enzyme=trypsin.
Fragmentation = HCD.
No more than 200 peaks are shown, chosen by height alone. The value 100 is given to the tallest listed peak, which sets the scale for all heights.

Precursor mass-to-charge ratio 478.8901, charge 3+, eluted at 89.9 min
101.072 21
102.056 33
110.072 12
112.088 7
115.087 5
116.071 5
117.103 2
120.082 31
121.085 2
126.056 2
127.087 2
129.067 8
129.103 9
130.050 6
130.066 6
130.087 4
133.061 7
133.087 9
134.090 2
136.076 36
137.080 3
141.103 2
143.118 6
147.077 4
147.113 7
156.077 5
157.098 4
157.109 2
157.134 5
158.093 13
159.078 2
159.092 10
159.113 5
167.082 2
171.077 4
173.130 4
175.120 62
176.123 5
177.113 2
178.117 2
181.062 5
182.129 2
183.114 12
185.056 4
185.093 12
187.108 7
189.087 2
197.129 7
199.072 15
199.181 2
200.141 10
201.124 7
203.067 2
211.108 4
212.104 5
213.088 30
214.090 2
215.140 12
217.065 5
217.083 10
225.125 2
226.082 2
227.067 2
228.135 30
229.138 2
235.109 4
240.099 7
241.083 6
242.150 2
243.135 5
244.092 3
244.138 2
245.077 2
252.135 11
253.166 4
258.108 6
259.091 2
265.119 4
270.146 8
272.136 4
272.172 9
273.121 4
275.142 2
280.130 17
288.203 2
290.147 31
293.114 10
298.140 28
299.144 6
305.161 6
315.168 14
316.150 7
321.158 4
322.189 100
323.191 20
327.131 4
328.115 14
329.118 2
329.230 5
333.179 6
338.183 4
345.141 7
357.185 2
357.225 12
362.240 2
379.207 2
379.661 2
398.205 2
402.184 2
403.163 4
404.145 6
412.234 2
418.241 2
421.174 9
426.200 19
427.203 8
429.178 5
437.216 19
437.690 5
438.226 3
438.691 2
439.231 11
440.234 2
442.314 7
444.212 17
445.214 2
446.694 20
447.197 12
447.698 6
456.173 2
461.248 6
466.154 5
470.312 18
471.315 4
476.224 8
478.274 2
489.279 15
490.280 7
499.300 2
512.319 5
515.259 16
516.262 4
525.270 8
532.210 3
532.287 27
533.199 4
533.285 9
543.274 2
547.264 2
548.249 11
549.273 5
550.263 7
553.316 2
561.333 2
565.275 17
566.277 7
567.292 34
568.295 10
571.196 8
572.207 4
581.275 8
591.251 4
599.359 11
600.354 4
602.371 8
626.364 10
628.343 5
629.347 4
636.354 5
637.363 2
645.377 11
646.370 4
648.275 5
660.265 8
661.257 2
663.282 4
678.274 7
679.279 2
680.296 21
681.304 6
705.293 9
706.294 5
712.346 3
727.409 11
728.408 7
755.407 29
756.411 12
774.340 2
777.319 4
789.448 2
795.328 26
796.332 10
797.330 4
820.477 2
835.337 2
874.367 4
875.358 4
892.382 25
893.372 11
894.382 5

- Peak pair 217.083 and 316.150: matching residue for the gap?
  The gap comes to 99.067. The residue that fits is valine (V), residue mass 99.068.

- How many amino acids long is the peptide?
  12 amino acid residues.

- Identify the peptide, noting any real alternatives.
  ESVQVPDDQDFR
Match probability: 0.99

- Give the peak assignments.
  immonium Q (101.072); a1 (102.056); immonium R-NH3 (112.088); immonium F (120.082); immonium F+i (121.085); y1-H2O (157.109); y1-NH3 (158.093); y1 (175.120); y1+i (176.123); a2 (189.087); b2-H2O (199.072); b2 (217.083); b3-H2O (298.140); b3-H2O+i (299.144); y2-NH3 (305.161); internal SVQ (315.168); b3 (316.150); y2 (322.189); y2+i (323.191); internal PDD (328.115); internal PDD+i (329.118); b4-H2O (426.200); b4-H2O+i (427.203); y3 (437.216); y7-H2O²⁺ (437.690); b4 (444.212); b4+i (445.214); y7²⁺ (446.694); y7²⁺+i (447.197); y7²⁺+2i (447.698); internal PDDQ (456.173); b5-H2O (525.270); b5 (543.274); y4-H2O (547.264); y4-NH3 (548.249); y4 (565.275); y4+i (566.277); y5-NH3 (663.282); y5 (680.296); y5+i (681.304); y6-H2O (777.319); y6 (795.328); y6+i (796.332); y6+2i (797.330); y7-H2O (874.367); y7-NH3 (875.358); y7 (892.382)